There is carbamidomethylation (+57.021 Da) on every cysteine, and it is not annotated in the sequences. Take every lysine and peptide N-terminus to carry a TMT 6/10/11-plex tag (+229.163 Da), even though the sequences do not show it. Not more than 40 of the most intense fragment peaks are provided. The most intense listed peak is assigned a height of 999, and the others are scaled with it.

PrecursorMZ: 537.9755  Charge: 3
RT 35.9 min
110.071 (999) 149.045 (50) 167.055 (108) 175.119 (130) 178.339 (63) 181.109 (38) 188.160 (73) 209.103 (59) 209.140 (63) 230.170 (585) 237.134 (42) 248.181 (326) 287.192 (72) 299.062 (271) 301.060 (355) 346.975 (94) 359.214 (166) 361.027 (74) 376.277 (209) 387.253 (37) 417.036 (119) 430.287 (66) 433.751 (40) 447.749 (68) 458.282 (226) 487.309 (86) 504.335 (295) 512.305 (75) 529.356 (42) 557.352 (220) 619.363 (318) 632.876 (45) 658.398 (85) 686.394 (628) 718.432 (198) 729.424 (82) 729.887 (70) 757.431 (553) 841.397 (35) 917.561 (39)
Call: EVVEAHVDQK (0.99)
Mods: only the fixed ones | Molecular formula: C65[13C]8H120N16[15N]2O22 | Calculated monoisotopic mass: 1610.9034 Da | Precursor error: +0.8 ppm | Cleavages seen: 9 of 9 | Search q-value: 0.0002 | From protein: Glutamine amidotransferase-like class 1 domain-containing protein 3, mitochondrial (GATD3, P0DPI2) | Position in protein: 224-233 | Organism: Homo sapiens | Observed mass: 1610.905 Da
Fragment annotation: imm. H = 110.071; b4 = 686.394; cleaved tag = 230.170; b5 = 757.431; y3 = 619.363; y2 = 504.335; b2 = 458.282; b3 = 557.352; y1 = 376.277; y4 = 718.432; b1 = 359.214; y2-NH3 = 487.309; a4 = 658.398; b6^2 = 447.749; a2 = 430.287; HV-CO internal = 209.140; AH internal = 209.103; a3 = 529.356; HV internal = 237.134; AH-CO internal = 181.109

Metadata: Species of origin: Homo sapiens. The peptides result from digestion with trypsin. MS2 spectra: HCD, acquired on TripleTOF 5600.